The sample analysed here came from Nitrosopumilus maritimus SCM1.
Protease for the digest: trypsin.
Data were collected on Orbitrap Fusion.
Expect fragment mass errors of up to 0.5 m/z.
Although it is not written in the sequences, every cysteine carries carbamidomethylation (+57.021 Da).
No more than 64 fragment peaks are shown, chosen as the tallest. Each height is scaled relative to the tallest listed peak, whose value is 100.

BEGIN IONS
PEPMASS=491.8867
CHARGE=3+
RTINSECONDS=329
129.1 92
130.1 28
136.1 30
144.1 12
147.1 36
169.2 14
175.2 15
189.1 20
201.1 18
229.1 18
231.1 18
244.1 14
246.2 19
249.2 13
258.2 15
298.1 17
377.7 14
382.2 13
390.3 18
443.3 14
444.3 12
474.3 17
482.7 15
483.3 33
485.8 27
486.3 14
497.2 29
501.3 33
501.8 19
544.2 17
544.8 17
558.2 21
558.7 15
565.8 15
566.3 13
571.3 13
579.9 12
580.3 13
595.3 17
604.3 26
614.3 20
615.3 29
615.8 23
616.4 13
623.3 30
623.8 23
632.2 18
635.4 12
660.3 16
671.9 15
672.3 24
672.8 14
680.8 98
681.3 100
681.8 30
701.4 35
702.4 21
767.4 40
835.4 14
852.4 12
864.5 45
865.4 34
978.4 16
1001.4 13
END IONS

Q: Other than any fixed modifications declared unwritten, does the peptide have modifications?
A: No reportable modification.

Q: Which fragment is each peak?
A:
- y1-H2O+, 129.1
- immonium Y, 136.1
- y1+, 147.1
- a2+, 201.1
- b2+, 229.1
- y2+, 246.2
- y8++, 501.3
- y9++, 565.8
- y5+, 614.3
- y10++, 623.3
- y11++, 680.8
- y6+, 701.4
- y7+, 864.5
- y8+, 1001.4

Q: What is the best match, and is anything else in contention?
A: IDDEHYSACHVK - very strong

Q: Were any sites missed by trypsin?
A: Zero missed sites.

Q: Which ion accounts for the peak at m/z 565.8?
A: For m/z 565.8, the assignment is y9++: the last 9 residues (EHYSACHVK), charge 2+.

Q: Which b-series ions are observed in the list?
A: b2.